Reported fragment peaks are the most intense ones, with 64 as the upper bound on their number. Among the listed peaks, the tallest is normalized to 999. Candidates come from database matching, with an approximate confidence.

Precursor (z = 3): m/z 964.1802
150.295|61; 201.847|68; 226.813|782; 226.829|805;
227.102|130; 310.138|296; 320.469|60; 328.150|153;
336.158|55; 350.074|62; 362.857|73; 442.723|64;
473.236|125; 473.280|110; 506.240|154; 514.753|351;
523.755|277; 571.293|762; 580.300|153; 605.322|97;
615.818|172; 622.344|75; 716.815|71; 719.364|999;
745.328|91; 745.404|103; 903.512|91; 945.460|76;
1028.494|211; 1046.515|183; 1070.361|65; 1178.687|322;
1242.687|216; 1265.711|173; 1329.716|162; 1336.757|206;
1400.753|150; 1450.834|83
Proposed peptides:
1) (+304.21)-NDANPETLAFIASPEIVM(+15.99)ALGLAGR: 0.90
Precursor error: -1.5 ppm; Share of listed intensity explained: 40%; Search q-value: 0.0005; From protein: Aconitate hydratase A (leuC, Q6MJJ3); Location: 457-481; Measured neutral mass: 2889.519 Da; Order taken from the database: N1-A3, P5-E6, L8-I11, P14-I16, V17-L20, G21-R25
Ions assigned:
719.36: b4
1178.69: y12-CH4SO
310.14: int PET-H2O
1242.69: y12
1028.49: b7-H2O
1336.76: y14-CH4SO
1046.52: b7
1329.72: y13
328.15: int PET
1400.75: y14
473.28: y5
605.32: b3
903.51: y9
945.46: b6

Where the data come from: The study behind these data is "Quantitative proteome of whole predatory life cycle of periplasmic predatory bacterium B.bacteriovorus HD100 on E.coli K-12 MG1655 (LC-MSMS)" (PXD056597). Sample: Bdellovibrio bacteriovorus HD100. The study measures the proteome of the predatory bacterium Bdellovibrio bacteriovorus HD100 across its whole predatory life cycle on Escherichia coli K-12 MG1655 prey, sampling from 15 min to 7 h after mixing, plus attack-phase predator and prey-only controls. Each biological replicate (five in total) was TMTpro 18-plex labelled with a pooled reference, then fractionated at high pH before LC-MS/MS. The sample: strain: HD100 and K-12 MG1655; material: cell pellet; genotype: wild type; medium: Ca/HEPES buffer. Protein cleavage by trypsin. For these measurements the instrument was Orbitrap Fusion Lumos.